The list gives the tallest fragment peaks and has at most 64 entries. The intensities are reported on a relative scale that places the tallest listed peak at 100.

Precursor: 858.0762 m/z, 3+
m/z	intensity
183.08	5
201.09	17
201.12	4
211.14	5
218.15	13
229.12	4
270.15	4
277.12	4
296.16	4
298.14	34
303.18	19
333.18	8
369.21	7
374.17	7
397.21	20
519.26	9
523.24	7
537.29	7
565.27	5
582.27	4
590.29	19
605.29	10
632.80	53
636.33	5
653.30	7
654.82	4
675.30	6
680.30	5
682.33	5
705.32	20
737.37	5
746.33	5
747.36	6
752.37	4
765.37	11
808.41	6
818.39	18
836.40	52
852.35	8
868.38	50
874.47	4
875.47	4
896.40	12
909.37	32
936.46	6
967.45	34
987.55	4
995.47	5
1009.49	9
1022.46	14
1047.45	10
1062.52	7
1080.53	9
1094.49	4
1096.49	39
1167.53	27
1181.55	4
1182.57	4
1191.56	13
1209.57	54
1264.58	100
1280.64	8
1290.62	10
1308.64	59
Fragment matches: y11 = 1264.58, b12 = 1308.64, b11 = 1209.57, y11^2 = 632.80, b8 = 836.40, y7 = 868.38, y9 = 1096.49, internal-PAE = 298.14, y8 = 967.45, y10 = 1167.53, y6 = 705.32, internal-EVPA = 397.21, y5 = 590.29, b8-18 = 818.39, b2 = 201.09, y2 = 218.15, b11-18 = 1191.56, b7 = 765.37, b12-18 = 1290.62, b11^2 = 605.29, b10 = 1080.53, y4 = 519.26, y3 = 333.18, a12 = 1280.64, b10-18 = 1062.52, internal-PFE = 374.17, b7-18 = 747.36, a8 = 808.41, internal-PAEVYD = 675.30, y12^2 = 682.33, a7 = 737.37, b2-18 = 183.08, internal-EV = 229.12, b12^2 = 654.82, internal-FE = 277.12, y2-17 = 201.12, b3-18 = 296.16
Possible peptides:
- EALGWAHAPFEVPAEVYDAWDAK: 99%
Modified residues: none
Molecular formula: C121H166N28O35
Calculated monoisotopic mass: 2571.2070 Da
Precursor error: -0.1 ppm
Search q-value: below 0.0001
Precursor neutral mass: 2571.207 Da
Order not shown by the fragments: E1-A2, L3-H7, P9-F10, A22-K23

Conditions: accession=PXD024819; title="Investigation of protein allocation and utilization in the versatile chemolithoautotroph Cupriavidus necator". The sample was prepared from Cupriavidus necator H16. Experimental condition: strain: H16 (DSM 428); genome: GCA_000009285.2; material: whole cells; setting: chemostat steady state; medium: minimal medium, ammonium limitation (fructose carbon source); dilution rate: 0.25 per hour. Digestion was done with trypsin. Peptides were fragmented with HCD and the spectra were recorded on Q Exactive HF.